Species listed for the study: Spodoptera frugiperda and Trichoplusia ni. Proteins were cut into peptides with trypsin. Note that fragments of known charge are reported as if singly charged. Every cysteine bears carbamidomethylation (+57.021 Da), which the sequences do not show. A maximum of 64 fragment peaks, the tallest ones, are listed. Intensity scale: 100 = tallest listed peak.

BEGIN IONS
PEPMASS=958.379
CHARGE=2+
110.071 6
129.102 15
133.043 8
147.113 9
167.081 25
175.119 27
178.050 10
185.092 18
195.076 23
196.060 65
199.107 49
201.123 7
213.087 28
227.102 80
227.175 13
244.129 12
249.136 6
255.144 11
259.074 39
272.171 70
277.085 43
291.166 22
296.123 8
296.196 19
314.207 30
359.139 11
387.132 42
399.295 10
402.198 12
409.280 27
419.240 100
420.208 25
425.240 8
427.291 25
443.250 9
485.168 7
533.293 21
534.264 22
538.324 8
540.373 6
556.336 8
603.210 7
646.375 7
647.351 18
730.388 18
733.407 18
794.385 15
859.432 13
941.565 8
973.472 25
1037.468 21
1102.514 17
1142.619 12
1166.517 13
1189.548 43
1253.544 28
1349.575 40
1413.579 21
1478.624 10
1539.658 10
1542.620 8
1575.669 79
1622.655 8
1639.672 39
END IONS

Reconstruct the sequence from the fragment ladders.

Converting the precursor at m/z 958.379 (2+) to neutral mass gives 1914.743 Da.

Beginning at water plus a proton (19.018), read the y ions from the C-terminus:
y1 175.119: +156.101 = R
y2 272.171: +97.052 = P
y3 419.240: +147.069 = F
y4 534.264: +115.024 = D
y5 647.351: +113.087 = L/I
y6 794.385: +147.034 = M(+15.99)
y8 1037.468: +243.083 = a mass that would fit D + Q, or E + N, or G + W
y9 1166.517: +129.049 = E
y10 1253.544: +87.027 = S
y11 1413.579: +160.035 = C(+57.02)
y12 1542.620: +129.041 = E
y13 1639.672: +97.052 = P
Mass difference, last y ion to MH+: 276.08 = a mass that would fit E + M(+15.99)

These singly charged ions give only part of the sequence: {276.08}PECSE{243.083}M[+15.9949]LDFPR. Mass does not tell L from I, so L stands for either.

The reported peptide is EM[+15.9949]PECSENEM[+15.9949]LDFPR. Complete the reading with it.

EM[+15.9949] accounts for the 276.08 gap (calc. 276.078).
NE accounts for the 243.083 gap (calc. 243.086).
Calculated mass 1914.743 Da; observed 1914.743 Da.

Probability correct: 0.99
Ions assigned: {"419.240": "y3", "1575.669": "y13-64", "272.171": "y2", "1189.548": "y10-64", "277.085": "b2", "387.132": "int(PEC)", "1349.575": "y11-64", "259.074": "b2-18", "1639.672": "y13", "213.087": "b2-64", "1253.544": "y10", "175.119": "y1", "973.472": "y8-64", "534.264": "y4", "1413.579": "y11", "1037.468": "y8", "730.388": "y6-64", "647.351": "y5", "1102.514": "y9-64", "794.385": "y6", "859.432": "y7-64", "1166.517": "y9", "255.144": "y2-17", "1478.624": "y12-64", "133.043": "imm(C(cam))", "1622.655": "y13-17", "1542.620": "y12", "603.210": "int(PECSE)", "485.168": "b4-18"}